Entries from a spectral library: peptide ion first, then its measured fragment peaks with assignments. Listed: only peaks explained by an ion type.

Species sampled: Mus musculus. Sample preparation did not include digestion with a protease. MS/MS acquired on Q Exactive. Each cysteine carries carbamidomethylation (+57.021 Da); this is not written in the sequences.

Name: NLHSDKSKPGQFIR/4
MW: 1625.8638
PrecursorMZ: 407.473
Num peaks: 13
110.071 53 imm H
120.081 43 imm F
175.119 29 y1
200.139 20 a2
288.202 11 y2
435.271 21 y3
620.352 18 y5
717.402 100 y6
1042.607 9 y9-H2O
1262.681 19 y11
1381.728 19 y12-H2O
1399.740 42 y12
1512.817 20 y13
Reliability: 99%

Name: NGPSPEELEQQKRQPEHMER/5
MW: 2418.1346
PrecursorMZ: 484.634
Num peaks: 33
102.056 17 imm E
110.071 5 imm H
127.087 4 internal GP-CO
144.077 4 a2
155.081 3 internal GP
157.098 9 internal PS-CO
172.072 3 b2
175.119 8 y1
185.092 5 internal PS
199.107 10 internal PE-CO
227.102 10 internal PE
252.098 5 b3-NH3
338.144 3 b4-H2O
356.149 8 b4
435.198 4 y3
541.760 6 y8²⁺
572.257 6 y4
656.314 14 y15³⁺
798.370 13 y6
854.933 3 y13²⁺
983.958 3 y15²⁺
1032.503 38 y16²⁺
1210.612 8 y9
1338.656 11 y10
1449.713 50 y11-NH3
1466.712 17 y11
1577.748 35 y12-H2O
1595.766 23 y12
1708.855 31 y13
1819.880 38 y14-H2O
1837.877 58 y14
1948.922 34 y15-H2O
2063.985 100 y16
Reliability: 99%

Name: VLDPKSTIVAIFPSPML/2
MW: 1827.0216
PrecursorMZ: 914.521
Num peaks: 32
104.053 4 imm M
120.081 17 imm F
157.097 3 internal PS-CO
167.081 4 internal PS-H2O
185.092 7 internal PS
185.164 3 a2
201.105 19 internal PM-CO
213.160 3 b2
217.134 3 internal FP-CO
226.154 6 internal PK
229.100 37 internal PM
245.128 3 internal FP
263.141 10 y2
264.133 5 internal PSP-H2O
282.144 3 internal PSP
328.187 3 b3
332.160 5 internal FPS
360.194 100 y3
413.184 9 internal PSPM
429.214 4 y4-H2O
447.226 13 y4
526.268 5 y5-H2O
544.279 50 y5
626.387 10 internal PKSTIV
691.344 35 y6
741.413 5 b7
836.488 3 b8-H2O
854.496 6 b8
953.566 8 b9
1024.602 18 b10
1137.689 19 b11
1284.756 13 b12
Reliability: 99%

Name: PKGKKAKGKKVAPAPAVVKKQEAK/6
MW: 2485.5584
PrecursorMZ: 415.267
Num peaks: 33
129.102 43 y1-H2O
130.086 3 y1-NH3
141.102 9 internal AP-CO
143.118 6 internal VA-CO
147.112 4 y1
169.097 11 internal AP
171.112 8 internal VA
186.123 3 internal KG
218.150 7 y2
226.154 4 b2
268.165 5 internal VAP
314.218 2 internal KGK
385.254 2 internal KKQ
455.332 2 internal VVKK
475.249 3 y4
539.362 2 b5
585.336 3 y5-H2O
603.343 12 y5
731.439 18 y6
830.506 25 y7
929.576 23 y8
1000.619 28 y9
1079.645 3 y10-H2O
1097.663 65 y10
1150.782 3 b11
1193.816 5 a12
1221.812 33 b12
1290.867 6 a13
1318.869 28 b13
1361.905 34 a14
1389.904 100 b14
1486.962 15 b15
1557.991 8 b16
Reliability: 99%